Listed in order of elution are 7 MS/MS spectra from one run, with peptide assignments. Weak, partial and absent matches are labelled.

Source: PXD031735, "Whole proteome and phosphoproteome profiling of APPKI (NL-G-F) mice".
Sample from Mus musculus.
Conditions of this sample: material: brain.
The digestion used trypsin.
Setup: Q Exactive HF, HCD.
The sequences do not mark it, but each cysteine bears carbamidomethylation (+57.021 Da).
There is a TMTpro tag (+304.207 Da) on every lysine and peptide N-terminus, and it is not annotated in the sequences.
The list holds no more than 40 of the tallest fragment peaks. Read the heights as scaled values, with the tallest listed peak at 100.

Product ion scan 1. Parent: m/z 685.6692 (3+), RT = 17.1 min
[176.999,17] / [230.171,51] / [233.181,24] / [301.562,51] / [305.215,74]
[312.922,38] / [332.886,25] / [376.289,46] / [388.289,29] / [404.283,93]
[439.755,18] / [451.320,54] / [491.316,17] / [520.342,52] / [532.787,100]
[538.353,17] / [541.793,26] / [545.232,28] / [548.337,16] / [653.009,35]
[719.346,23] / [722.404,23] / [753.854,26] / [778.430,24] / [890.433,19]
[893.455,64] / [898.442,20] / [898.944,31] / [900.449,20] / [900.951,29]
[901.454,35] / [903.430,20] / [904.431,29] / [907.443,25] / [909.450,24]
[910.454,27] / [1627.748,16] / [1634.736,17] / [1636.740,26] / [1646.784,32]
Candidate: VSGTEDGERSDS(ph)K - good / VSGTEDGERS(ph)DSK - speculative
The peaks do not settle the modification site.
Identified fragments under the best match:
m/z 305.22: cleaved tag
m/z 376.29: a(1)
m/z 404.28: b(1)
m/z 439.76: y(5)-H3PO4²⁺
m/z 451.32: y(1)
m/z 491.32: b(2)
m/z 520.34: a(3)
m/z 532.79: y(7)-H3PO4²⁺
m/z 548.34: b(3)
m/z 653.01: prec-H3PO4³⁺
m/z 719.35: b(11)²⁺
m/z 722.40: y(4)-H3PO4
m/z 753.85: b(12)-H3PO4²⁺
m/z 778.43: b(5)
m/z 893.46: b(6)

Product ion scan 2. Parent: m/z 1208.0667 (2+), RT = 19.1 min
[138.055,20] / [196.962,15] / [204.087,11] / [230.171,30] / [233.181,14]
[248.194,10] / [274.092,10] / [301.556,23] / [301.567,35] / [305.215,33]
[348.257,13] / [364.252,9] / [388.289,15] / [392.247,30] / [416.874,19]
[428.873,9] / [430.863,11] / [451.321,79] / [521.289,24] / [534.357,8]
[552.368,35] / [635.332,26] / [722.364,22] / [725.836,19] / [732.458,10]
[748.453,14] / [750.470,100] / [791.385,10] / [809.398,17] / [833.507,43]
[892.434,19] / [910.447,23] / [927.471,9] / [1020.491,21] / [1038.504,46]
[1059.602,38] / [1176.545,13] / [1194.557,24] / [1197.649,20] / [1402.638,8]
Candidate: SENSSTQSS(ph)PEM(ox)PTTK - good / SENSSTQS(ph)SPEM(ox)PTTK - speculative
The peaks do not settle the modification site.
Identified fragments under the best match:
m/z 305.22: cleaved tag
m/z 364.25: a(1)
m/z 392.25: b(1)
m/z 451.32: y(1)
m/z 521.29: b(2)
m/z 534.36: y(2)-H2O
m/z 552.37: y(2)
m/z 635.33: b(3)
m/z 722.36: b(4)
m/z 732.46: y(4)-H2O
m/z 750.47: y(4)
m/z 791.39: b(5)-H2O
m/z 809.40: b(5)
m/z 833.51: y(5)-CH4SO
m/z 892.43: b(6)-H2O
m/z 910.45: b(6)
m/z 1020.49: b(7)-H2O
m/z 1038.50: b(7)
m/z 1059.60: y(7)-CH4SO
m/z 1194.56: b(9)-H3PO4

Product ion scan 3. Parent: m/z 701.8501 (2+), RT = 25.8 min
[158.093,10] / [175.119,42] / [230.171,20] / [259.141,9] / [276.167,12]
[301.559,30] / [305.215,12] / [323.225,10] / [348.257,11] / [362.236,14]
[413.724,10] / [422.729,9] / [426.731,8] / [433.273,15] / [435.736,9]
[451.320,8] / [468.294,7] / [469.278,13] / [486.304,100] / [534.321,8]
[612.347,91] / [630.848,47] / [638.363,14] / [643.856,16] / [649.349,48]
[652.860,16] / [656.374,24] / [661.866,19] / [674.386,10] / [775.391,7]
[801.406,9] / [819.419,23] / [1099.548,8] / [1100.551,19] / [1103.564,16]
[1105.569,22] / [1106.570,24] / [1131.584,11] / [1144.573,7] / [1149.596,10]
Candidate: GATDTS(ph)PLTR - good
Identified fragments:
m/z 158.09: y(1)-NH3
m/z 175.12: y(1)
m/z 259.14: y(2)-NH3
m/z 276.17: y(2)
m/z 305.22: cleaved tag
m/z 362.24: b(1)
m/z 433.27: b(2)
m/z 468.29: y(4)-H2O
m/z 469.28: y(4)-NH3
m/z 486.30: y(4)
m/z 534.32: b(3)
m/z 649.35: b(4)
m/z 652.86: prec-H3PO4²⁺
m/z 656.37: y(6)-H3PO4
m/z 819.42: b(6)-H3PO4

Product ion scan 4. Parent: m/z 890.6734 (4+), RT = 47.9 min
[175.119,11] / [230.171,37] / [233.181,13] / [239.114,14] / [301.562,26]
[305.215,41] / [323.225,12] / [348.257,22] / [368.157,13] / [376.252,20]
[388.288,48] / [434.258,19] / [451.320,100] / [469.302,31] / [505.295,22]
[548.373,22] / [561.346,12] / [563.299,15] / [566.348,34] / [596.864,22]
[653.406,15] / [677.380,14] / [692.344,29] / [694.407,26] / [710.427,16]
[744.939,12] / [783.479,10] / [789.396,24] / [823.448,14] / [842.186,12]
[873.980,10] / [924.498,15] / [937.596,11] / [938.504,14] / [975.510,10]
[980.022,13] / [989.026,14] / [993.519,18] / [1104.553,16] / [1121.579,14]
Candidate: AEKPSALNS(ph)EEETHEQS(ph)TEQDK - good / AEKPSALNS(ph)EEETHEQST(ph)EQDK - speculative
The peaks do not settle the modification site.
Identified fragments under the best match:
m/z 239.11: internal TH
m/z 305.22: cleaved tag
m/z 348.26: a(1)
m/z 368.16: internal ETH
m/z 376.25: b(1)
m/z 451.32: y(1)
m/z 469.30: b(3)²⁺
m/z 505.30: b(2)
m/z 561.35: b(5)²⁺
m/z 566.35: y(2)
m/z 596.86: b(6)²⁺
m/z 653.41: b(7)²⁺
m/z 677.38: y(3)-NH3
m/z 694.41: y(3)
m/z 710.43: b(8)²⁺
m/z 744.94: b(9)-H3PO4²⁺
m/z 823.45: y(4)
m/z 873.98: b(11)-H3PO4²⁺
m/z 924.50: y(5)
m/z 937.60: b(3)
m/z 938.50: b(12)-H3PO4²⁺
m/z 989.03: b(13)-H3PO4²⁺
m/z 993.52: y(6)-H3PO4
m/z 1121.58: y(7)-H3PO4

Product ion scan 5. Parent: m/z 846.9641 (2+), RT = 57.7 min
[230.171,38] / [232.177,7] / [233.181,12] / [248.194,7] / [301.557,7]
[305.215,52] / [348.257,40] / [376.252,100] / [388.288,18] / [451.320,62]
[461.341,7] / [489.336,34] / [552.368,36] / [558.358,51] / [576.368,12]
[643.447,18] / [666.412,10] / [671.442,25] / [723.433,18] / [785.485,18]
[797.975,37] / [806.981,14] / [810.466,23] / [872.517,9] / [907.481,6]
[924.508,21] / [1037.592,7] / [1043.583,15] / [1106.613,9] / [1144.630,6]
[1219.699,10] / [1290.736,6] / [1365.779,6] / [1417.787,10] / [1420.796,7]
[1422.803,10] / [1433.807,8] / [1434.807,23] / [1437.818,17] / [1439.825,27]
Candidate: ALS(ph)INSGNTK - firm
Identified fragments:
m/z 305.22: cleaved tag
m/z 348.26: a(1)
m/z 376.25: b(1)
m/z 451.32: y(1)
m/z 461.34: a(2)
m/z 489.34: b(2)
m/z 552.37: y(2)
m/z 558.36: b(3)-H3PO4
m/z 666.41: y(3)
m/z 671.44: b(4)-H3PO4
m/z 723.43: y(4)
m/z 785.49: b(5)-H3PO4
m/z 797.98: prec-H3PO4²⁺
m/z 810.47: y(5)
m/z 872.52: b(6)-H3PO4
m/z 907.48: y(6)-NH3
m/z 924.51: y(6)
m/z 1037.59: y(7)
m/z 1043.58: b(8)-H3PO4
m/z 1106.61: y(8)-H3PO4
m/z 1144.63: b(9)-H3PO4
m/z 1219.70: y(9)-H3PO4

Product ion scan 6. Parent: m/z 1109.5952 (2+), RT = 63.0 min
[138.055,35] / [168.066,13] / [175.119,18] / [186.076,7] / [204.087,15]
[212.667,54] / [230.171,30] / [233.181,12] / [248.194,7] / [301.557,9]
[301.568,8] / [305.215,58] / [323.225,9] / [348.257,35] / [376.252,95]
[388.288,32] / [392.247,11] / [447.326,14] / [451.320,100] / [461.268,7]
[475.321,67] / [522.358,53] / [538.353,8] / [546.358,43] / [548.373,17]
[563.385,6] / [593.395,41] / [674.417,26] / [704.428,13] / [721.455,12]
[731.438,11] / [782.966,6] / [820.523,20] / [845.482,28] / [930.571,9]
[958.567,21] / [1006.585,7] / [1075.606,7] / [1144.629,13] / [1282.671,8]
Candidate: AVAQGNLSS(ph)ADVQAAK - good / AVAQGNLS(ph)SADVQAAK - speculative
The peaks do not settle the modification site.
Identified fragments under the best match:
m/z 305.22: cleaved tag
m/z 348.26: a(1)
m/z 376.25: b(1)
m/z 447.33: a(2)
m/z 451.32: y(1)
m/z 475.32: b(2)
m/z 522.36: y(2)
m/z 546.36: b(3)
m/z 593.40: y(3)
m/z 674.42: b(4)
m/z 704.43: y(4)-NH3
m/z 721.46: y(4)
m/z 731.44: b(5)
m/z 820.52: y(5)
m/z 845.48: b(6)
m/z 930.57: a(7)
m/z 958.57: b(7)
m/z 1006.59: y(7)
m/z 1075.61: y(8)-H3PO4

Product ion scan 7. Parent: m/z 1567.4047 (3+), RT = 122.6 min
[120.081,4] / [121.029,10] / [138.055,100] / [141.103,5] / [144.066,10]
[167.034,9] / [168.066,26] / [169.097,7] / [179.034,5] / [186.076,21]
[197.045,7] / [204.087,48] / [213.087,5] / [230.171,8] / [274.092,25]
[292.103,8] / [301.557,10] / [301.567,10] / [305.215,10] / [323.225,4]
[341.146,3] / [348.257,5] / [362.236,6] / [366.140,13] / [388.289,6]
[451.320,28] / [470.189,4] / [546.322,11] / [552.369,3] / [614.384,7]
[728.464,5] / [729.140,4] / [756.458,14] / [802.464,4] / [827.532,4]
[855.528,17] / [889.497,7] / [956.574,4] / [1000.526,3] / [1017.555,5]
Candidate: GPSPLVTM(ox)T(ph)PAVPAVT(ph)PVDEESSDGEPDQEAVQSSTYK - tentative / GPSPLVTM(ox)T(ph)PAVPAVTPVDEES(ph)SDGEPDQEAVQSSTYK - speculative / GPSPLVTM(ox)T(ph)PAVPAVTPVDEESS(ph)DGEPDQEAVQSSTYK - speculative / GPSPLVTM(ox)TPAVPAVT(ph)PVDEES(ph)SDGEPDQEAVQSSTYK - speculative
The peaks do not settle the modification site.
Identified fragments under the best match:
m/z 305.22: cleaved tag
m/z 341.15: internal PDQ
m/z 362.24: b(1)
m/z 451.32: y(1)
m/z 470.19: internal EPDQ
m/z 546.32: b(3)
m/z 614.38: y(2)
m/z 728.46: a(5)
m/z 756.46: b(5)
m/z 802.46: y(4)
m/z 827.53: a(6)
m/z 855.53: b(6)
m/z 889.50: y(5)
m/z 956.57: b(7)
m/z 1000.53: y(6)-NH3
m/z 1017.56: y(6)